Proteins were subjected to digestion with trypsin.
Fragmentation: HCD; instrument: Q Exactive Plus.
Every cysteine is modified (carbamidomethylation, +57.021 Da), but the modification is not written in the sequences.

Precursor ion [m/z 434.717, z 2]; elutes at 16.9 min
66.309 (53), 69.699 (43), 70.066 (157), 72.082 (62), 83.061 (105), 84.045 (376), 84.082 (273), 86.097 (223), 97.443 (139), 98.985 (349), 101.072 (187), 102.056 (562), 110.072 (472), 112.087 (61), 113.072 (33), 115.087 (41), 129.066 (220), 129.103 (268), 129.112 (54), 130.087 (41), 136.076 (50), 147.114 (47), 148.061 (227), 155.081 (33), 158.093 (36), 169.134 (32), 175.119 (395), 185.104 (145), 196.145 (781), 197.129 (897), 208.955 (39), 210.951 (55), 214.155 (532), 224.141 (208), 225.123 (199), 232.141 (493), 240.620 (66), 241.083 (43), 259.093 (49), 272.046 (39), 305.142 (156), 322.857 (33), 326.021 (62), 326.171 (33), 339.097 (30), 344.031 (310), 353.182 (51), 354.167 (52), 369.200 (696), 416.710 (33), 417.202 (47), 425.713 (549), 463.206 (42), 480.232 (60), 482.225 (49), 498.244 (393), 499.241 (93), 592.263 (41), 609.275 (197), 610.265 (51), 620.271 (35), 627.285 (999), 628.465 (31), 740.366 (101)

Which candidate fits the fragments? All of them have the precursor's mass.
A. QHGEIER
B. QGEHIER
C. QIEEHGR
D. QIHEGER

QIEEHGR, option C. b and y ion matches: 2 for A, 2 for B, 6 for C and 3 for D.

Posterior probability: 99%
What each peak is:
- 84.045: imm(E-H2O)
- 86.097: imm(L/I)
- 101.072: a1
- 102.056: imm(E)
- 110.072: imm(H)
- 112.087: imm(R-NH3)
- 129.112: imm(R)
- 158.093: y1-NH3
- 175.119: y1
- 214.155: a2
- 224.141: b2-H2O
- 225.123: b2-NH3
- 232.141: y2
- 240.620: y4-H2O^2
- 241.083: int. EE-H2O
- 259.093: int. EE
- 305.142: y5-H2O^2
- 353.182: b3-H2O
- 354.167: b3-NH3
- 369.200: y3
- 425.713: prec-H2O^2
- 480.232: y4-H2O
- 482.225: b4-H2O
- 498.244: y4
- 609.275: y5-H2O
- 610.265: y5-NH3
- 620.271: b5-NH3
- 627.285: y5
- 740.366: y6